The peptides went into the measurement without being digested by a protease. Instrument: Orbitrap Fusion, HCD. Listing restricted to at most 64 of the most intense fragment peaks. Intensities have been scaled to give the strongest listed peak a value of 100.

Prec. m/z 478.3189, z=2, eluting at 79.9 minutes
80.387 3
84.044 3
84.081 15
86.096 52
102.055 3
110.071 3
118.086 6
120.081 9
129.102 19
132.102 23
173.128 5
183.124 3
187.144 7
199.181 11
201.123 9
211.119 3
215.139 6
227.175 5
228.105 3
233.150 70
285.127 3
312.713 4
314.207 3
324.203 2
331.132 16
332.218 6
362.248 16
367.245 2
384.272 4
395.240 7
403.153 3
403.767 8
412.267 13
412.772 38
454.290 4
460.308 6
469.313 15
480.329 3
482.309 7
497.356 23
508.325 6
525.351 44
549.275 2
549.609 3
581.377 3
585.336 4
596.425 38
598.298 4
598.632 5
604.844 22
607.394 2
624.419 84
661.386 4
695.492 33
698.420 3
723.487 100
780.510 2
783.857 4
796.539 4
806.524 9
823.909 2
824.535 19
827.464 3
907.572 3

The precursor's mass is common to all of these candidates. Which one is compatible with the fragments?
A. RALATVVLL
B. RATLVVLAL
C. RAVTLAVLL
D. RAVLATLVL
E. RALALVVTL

E, i.e. RALALVVTL.

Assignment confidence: very strong
Identified fragments: 132.102: y1; 233.150: y2; 332.218: y3; 412.267: b4; 525.351: b5; 624.419: b6; 312.713: b6++; 723.487: b7; 362.248: b7++; 824.535: b8; 412.772: b8++; 215.139: y2-H2O; 314.207: y3-H2O; 211.119: b2-NH3; 324.203: b3-NH3; 395.240: b4-NH3; 508.325: b5-NH3; 607.394: b6-NH3; 806.524: b8-H2O; 403.767: b8-H2O++; 384.272: a4; 497.356: a5; 596.425: a6; 695.492: a7; 796.539: a8; 469.313: p-H2O++; 173.128: internal VT-CO; 201.123: internal VT; 86.096: imm(L/I)